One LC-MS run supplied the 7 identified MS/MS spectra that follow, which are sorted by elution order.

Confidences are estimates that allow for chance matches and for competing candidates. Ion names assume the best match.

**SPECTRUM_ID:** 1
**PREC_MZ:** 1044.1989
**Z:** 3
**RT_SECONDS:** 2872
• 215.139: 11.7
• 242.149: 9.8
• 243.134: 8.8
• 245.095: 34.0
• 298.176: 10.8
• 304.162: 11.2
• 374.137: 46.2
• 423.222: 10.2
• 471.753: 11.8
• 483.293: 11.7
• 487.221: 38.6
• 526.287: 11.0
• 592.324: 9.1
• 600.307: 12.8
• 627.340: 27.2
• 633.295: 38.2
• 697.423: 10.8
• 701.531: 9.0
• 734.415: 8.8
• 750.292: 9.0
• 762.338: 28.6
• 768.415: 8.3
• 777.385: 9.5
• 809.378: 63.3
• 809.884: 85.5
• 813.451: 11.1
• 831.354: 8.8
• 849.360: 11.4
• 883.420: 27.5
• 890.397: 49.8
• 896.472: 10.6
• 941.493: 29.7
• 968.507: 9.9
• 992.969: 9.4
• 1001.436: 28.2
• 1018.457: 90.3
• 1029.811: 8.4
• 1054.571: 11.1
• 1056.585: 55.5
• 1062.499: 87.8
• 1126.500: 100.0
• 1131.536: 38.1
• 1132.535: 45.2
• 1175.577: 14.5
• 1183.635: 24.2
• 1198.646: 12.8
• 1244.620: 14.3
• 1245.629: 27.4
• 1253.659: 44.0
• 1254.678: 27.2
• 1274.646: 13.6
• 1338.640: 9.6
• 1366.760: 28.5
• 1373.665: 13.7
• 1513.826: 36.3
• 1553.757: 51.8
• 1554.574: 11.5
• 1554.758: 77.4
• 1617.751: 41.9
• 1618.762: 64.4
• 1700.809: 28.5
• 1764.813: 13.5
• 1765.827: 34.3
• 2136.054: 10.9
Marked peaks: y2 +ER at 304.16; y5 +NSQ at 633.30; y6 +E at 762.34; y7 +Q at 890.40; y8 +Q at 1018.46; y9 +I at 1131.54; y10 +L at 1244.62; y11 +E at 1373.67; y13 +PM(ox) at 1617.75; y13++ at 809.38; y14 +F at 1764.81; b5 at 483.29; b5++ at 242.15; b7 +TL at 697.42; b9 +DE at 941.49; b10 +L at 1054.57; b12++ +QA at 627.34; b13 +I at 1366.76; b14 +F at 1513.83; y8-NH3 at 1001.44; y13-CH4SO at 1553.76; y13-CH4SO++ at 777.39; int. PVT at 298.18; int. PM(ox)E at 374.14; int. PM(ox)EL at 487.22; int. PVTLD at 526.29; int. PM(ox)ELI at 600.31; y13++ iso1 at 809.88; y9 iso1 at 1132.54; y13-CH4SO iso1 at 1554.76; y13 iso1 at 1618.76
Top candidate: TGKPVTLDELQAIFPM(ox)ELIQQENSQER (prob. 99%)
Modifications: oxidation on M16 | Matched intensity: 59% | Taxon: Acetivibrio thermocellus

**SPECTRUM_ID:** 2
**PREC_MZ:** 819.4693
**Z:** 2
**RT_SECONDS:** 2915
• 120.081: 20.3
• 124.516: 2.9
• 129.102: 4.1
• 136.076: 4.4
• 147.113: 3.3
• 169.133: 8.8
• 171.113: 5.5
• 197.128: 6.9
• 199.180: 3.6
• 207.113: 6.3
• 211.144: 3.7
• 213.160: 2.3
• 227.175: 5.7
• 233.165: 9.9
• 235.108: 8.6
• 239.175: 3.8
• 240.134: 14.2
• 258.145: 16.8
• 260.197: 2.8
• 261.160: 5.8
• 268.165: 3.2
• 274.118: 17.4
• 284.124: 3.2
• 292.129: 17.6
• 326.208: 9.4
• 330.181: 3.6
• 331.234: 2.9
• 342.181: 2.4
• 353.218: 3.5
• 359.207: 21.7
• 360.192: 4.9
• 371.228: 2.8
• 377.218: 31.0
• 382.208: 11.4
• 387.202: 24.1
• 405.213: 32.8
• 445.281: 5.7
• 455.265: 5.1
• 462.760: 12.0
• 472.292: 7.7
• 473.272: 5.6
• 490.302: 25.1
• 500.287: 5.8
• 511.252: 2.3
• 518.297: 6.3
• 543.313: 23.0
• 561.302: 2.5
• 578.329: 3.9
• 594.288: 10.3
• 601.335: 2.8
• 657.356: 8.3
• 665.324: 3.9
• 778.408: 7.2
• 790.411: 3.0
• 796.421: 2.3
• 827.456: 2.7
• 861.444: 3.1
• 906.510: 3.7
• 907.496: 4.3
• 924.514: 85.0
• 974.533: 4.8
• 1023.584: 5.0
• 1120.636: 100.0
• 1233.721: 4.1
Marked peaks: y1 +K at 147.11; y2 +L at 260.20; y3 +A at 331.23; y5 +PD at 543.31; y6 +N at 657.36; y8 +GL at 827.46; y9 +P at 924.51; y9++ at 462.76; y10 +V at 1023.58; y11 +P at 1120.64; y12 +I at 1233.72; b2 +LG at 171.11; b3 +S at 258.15; b4 +F at 405.21; b5 +I at 518.30; y1-H2O at 129.10; y9-H2O at 906.51; y9-NH3 at 907.50; b3-H2O at 240.13; b4-H2O at 387.20; b5-H2O at 500.29; a4 at 377.22; a5 at 490.30; int. PV-CO at 169.13; int. PV at 197.13; int. SF-CO at 207.11; int. IP at 211.14; int. FI-CO at 233.17; int. SF at 235.11; int. FI at 261.16; int. PGL at 268.17; int. GSF-H2O at 274.12; int. PDA at 284.12; int. GSF at 292.13; int. PGLN at 382.21; int. PVPGLN at 578.33; int. PGLNPD at 594.29; imm. F at 120.08
Top candidate: LGSFIPVPGLNPDALK (prob. 99%)
Modifications: none | Matched intensity: 82% | Taxon: Acetivibrio thermocellus

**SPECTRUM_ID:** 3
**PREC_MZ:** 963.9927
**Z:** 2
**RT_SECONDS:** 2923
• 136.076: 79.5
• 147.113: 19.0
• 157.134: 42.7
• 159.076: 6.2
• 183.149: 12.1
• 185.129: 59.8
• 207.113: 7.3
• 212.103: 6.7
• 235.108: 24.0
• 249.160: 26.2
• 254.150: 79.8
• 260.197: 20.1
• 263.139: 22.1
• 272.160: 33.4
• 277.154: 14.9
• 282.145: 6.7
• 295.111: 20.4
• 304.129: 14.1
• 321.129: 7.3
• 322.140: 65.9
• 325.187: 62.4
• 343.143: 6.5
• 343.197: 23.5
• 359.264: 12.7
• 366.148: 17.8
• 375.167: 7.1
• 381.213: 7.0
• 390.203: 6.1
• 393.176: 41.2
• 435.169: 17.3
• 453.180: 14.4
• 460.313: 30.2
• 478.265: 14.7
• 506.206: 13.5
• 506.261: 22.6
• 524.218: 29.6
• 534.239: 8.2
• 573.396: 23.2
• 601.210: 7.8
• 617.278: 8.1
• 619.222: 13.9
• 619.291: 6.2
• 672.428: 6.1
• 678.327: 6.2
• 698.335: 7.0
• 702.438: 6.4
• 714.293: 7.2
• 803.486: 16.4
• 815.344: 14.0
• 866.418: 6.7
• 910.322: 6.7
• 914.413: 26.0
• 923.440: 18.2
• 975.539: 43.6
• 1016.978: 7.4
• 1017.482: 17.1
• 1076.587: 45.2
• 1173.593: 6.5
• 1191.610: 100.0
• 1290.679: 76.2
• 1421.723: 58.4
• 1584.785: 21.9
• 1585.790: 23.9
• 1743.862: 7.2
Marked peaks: y1 +K at 147.11; y2 +L at 260.20; y3 +V at 359.26; y4 +T at 460.31; y5 +L at 573.40; y6 +E at 702.44; y7 +T at 803.49; y9 +GD at 975.54; y10 +T at 1076.59; y11 +D at 1191.61; y12 +V at 1290.68; y13 +M at 1421.72; y14 +Y at 1584.79; b2 +AI at 185.13; b3 +S at 272.16; b4 +A at 343.20; b5 +Y at 506.26; y11-H2O at 1173.59; b3-H2O at 254.15; b4-H2O at 325.19; b6-H2O at 619.29; a2 at 157.13; a5 at 478.27; int. SA at 159.08; int. AY-CO at 207.11; int. AY at 235.11; int. YM at 295.11; int. SAY-H2O at 304.13; int. SAY at 322.14; int. AYM at 366.15; int. SAYM at 453.18; imm. Y at 136.08; y14 iso1 at 1585.79
Top candidate: AISAYMVDTGDTELTVLK (prob. 99%)
Modifications: none | Matched intensity: 74% | Taxon: Acetivibrio thermocellus

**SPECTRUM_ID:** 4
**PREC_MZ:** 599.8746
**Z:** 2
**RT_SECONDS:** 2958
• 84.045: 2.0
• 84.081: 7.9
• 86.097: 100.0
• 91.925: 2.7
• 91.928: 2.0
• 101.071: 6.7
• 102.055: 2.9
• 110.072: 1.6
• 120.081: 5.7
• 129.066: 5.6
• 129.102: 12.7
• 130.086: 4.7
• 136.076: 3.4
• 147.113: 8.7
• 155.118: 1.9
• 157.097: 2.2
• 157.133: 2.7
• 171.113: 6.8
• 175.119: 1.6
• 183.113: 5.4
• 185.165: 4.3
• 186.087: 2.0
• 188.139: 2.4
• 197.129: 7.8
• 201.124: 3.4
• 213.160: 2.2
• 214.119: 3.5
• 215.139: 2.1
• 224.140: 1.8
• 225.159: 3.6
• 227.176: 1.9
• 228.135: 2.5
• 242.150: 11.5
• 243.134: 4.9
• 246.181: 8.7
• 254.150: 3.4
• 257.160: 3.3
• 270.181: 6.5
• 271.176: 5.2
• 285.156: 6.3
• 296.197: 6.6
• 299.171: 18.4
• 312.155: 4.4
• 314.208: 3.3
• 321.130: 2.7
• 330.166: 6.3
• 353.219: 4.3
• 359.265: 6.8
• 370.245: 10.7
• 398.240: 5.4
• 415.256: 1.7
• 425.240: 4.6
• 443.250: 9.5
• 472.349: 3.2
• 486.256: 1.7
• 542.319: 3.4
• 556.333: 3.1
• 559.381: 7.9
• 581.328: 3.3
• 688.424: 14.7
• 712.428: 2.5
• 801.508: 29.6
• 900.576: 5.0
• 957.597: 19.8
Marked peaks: y1 +K at 147.11; y2 +V at 246.18; y3 +I at 359.27; y4 +L at 472.35; y5 +S at 559.38; y6 +E at 688.42; y7 +I at 801.51; y8 +V at 900.58; y9 +G at 957.60; b2 +GA at 129.07; b3 +I at 242.15; b4 +G at 299.17; b5 +V at 398.24; y1-H2O at 129.10; y1-NH3 at 130.09; b3-H2O at 224.14; a2 at 101.07; a4 at 271.18; a5 at 370.25; int. GV at 157.10; int. IG at 171.11; int. SL-H2O at 183.11; int. VI-CO at 185.17; int. SL at 201.12; int. VI at 213.16; int. IE-CO at 215.14; int. LI at 227.18; int. IE at 243.13; int. IGV at 270.18; int. SLI-H2O at 296.20; int. IES-H2O at 312.16; int. SLI at 314.21; int. IES at 330.17; int. IESL at 443.25; imm. E-H2O at 84.05; imm. K-NH3 at 84.08; imm. L/I at 86.10; imm. E at 102.06
Top candidate: GAIGVIESLIVK (prob. 99%)
Modifications: none | Matched intensity: 82% | Taxon: Tepidanaerobacter acetatoxydans

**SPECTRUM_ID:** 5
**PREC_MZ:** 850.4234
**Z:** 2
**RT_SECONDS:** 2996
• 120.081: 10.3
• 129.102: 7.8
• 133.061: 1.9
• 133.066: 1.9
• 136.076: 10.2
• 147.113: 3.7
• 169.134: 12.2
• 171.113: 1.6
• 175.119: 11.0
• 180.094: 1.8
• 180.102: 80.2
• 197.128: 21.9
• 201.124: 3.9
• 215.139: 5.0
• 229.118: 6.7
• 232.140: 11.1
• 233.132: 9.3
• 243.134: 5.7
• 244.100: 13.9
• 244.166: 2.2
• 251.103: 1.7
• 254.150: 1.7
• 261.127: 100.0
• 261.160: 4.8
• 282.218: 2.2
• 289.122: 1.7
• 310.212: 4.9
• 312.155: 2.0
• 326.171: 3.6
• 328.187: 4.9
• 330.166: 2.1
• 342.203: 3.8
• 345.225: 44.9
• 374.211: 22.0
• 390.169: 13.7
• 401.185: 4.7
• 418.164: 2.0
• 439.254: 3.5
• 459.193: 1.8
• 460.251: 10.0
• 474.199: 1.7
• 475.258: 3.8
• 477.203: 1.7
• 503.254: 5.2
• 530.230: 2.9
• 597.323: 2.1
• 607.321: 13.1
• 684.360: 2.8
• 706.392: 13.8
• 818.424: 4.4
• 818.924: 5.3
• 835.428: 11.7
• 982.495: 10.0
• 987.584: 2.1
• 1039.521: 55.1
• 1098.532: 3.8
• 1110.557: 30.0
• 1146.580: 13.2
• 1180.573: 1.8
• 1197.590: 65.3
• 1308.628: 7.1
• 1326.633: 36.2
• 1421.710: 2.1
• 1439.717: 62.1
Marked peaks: y1 +R at 175.12; y2 +G at 232.14; y3 +L at 345.23; y4 +D at 460.25; y5 +F at 607.32; y6 +V at 706.39; y7 +E at 835.43; y8 +F at 982.50; y9 +G at 1039.52; y10 +A at 1110.56; y11 +S at 1197.59; y12 +E at 1326.63; y13 +L at 1439.72; b2 +IM(ox) at 261.13; b3 +L at 374.21; b4 +E at 503.25; y11-NH3 at 1180.57; y12-H2O at 1308.63; y13-H2O at 1421.71; b2-CH4SO at 197.13; b3-CH4SO at 310.21; b4-CH4SO at 439.25; b6-CH4SO at 597.32; a2 at 233.13; a4 at 475.26; parent-CH4SO++ at 818.42; int. LG at 171.11; int. EV-CO at 201.12; int. LE-CO at 215.14; int. EV at 229.12; int. LE at 243.13; int. LES-H2O at 312.16; int. LES at 330.17; int. M(ox)LE at 390.17; int. M(ox)LES at 477.20; imm. F at 120.08; parent-CH4SO++ iso1 at 818.92
Top candidate: IM(ox)LESAGFEVFDLGR (prob. 99%)
Modifications: oxidation on M2 | Matched intensity: 76% | Taxon: Acetivibrio thermocellus

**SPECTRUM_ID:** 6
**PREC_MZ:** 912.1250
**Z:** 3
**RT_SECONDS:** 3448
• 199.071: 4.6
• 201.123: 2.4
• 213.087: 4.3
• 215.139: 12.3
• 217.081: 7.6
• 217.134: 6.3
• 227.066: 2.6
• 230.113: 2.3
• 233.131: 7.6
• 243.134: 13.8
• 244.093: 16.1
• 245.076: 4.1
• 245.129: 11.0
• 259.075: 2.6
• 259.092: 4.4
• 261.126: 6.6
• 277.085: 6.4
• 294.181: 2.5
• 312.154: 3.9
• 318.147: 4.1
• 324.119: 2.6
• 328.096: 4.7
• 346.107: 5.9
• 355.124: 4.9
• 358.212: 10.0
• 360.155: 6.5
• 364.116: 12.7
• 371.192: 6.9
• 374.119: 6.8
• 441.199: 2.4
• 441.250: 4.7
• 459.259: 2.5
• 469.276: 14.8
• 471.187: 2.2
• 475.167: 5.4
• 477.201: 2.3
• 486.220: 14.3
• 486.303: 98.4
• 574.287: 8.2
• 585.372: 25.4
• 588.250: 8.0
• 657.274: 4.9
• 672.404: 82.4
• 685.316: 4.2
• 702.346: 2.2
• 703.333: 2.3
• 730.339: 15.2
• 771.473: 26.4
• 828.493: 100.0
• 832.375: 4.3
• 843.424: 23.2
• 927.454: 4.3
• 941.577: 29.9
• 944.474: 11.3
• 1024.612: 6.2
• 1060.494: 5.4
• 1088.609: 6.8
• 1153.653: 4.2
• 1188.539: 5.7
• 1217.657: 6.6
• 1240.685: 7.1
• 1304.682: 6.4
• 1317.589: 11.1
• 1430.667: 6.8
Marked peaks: y4 at 486.30; y5 +V at 585.37; y6 +S at 672.40; y7 +V at 771.47; y8 +G at 828.49; y9 +L at 941.58; y10 +M(ox) at 1088.61; y11 +E at 1217.66; y12 +S at 1304.68; b2 +LE at 243.13; b3 +Q at 371.19; b4 +D at 486.22; b6 +PF at 730.34; b7 +L at 843.42; b8 +T at 944.47; b10 +DE at 1188.54; b11 +E at 1317.59; b12 +L at 1430.67; y4-NH3 at 469.28; y10-CH4SO at 1024.61; y11-CH4SO at 1153.65; y12-CH4SO at 1240.69; b8-NH3 at 927.45; a2 at 215.14; a6 at 702.35; int. TD-H2O at 199.07; int. LS at 201.12; int. DP at 213.09; int. TD at 217.08; int. PF-CO at 217.13; int. DE-H2O at 227.07; int. M(ox)L-CO at 233.13; int. QD at 244.09; int. DE at 245.08; int. PF at 245.13; int. EM(ox)-H2O at 259.08; int. EE at 259.09; int. M(ox)L at 261.13; int. EM(ox) at 277.09; int. M(ox)LG at 318.15; int. SEM(ox)-H2O at 346.11; int. PFL at 358.21; int. DPF at 360.16; int. SEM(ox) at 364.12; int. DEE at 374.12; int. PFLT at 459.26; int. TDEE at 475.17; int. LSEM(ox) at 477.20; int. PFLTD at 574.29; int. PFLTDE at 703.33
Top candidate: LEQDPFLTDEELSEM(ox)LGVSVPTIR (prob. 99%)
Modifications: oxidation on M15 | Matched intensity: 92% | Taxon: Acetivibrio thermocellus

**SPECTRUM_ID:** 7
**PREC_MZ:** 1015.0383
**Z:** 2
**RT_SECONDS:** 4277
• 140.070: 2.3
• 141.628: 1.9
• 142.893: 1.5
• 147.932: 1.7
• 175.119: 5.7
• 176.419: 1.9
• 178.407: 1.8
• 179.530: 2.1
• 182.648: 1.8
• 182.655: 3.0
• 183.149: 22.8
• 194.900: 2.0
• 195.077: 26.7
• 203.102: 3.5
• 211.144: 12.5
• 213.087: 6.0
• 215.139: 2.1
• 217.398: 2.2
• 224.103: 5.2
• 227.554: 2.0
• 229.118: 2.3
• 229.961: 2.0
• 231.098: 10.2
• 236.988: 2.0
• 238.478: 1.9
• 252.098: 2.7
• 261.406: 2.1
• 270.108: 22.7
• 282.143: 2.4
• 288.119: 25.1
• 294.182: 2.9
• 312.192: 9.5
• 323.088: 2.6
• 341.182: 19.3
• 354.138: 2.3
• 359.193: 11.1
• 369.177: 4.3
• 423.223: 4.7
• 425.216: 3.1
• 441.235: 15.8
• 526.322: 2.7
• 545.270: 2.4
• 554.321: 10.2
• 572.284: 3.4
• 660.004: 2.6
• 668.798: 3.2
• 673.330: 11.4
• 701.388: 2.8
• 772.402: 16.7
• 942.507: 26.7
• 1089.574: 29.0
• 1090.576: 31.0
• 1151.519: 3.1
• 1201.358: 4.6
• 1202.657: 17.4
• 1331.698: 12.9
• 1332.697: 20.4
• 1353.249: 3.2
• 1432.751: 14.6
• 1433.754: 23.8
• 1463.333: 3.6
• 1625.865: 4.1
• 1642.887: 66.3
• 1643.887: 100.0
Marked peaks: y1 +R at 175.12; y3 +YS at 425.22; y4 +F at 572.28; y5 +T at 673.33; y6 +V at 772.40; y8 +GI at 942.51; y9 +F at 1089.57; y10 +I at 1202.66; y11 +E at 1331.70; y12 +T at 1432.75; y14 +PL at 1642.89; b2 +ET at 231.10; b3 +G at 288.12; y14-NH3 at 1625.87; b2-H2O at 213.09; b3-H2O at 270.11; b4-H2O at 369.18; a2 at 203.10; int. PL-CO at 183.15; int. PL at 211.14; int. LT at 215.14; int. PLT-H2O at 294.18; int. PLT at 312.19; int. PLTE at 441.24; int. PLTEI at 554.32; int. PLTEIF at 701.39; y9 iso1 at 1090.58; y11 iso1 at 1332.70; y12 iso1 at 1433.75; y14 iso1 at 1643.89
Top candidate: ETGVPLTEIFGIVTFYSR (prob. 99%)
Modifications: none | Matched intensity: 80% | Taxon: Coprothermobacter proteolyticus

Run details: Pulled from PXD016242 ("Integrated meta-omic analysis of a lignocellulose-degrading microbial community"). Sample details: organism: SEM1b microbial consortium (Ruminiclostridium thermocellum, Coprothermobacter proteolyticus, Methanothermobacter thermautotrophicus and others); material: cells from culture; medium: spruce cellulose medium; time: 13 h. The digest was prepared with trypsin. Acquired on Q Exactive with HCD.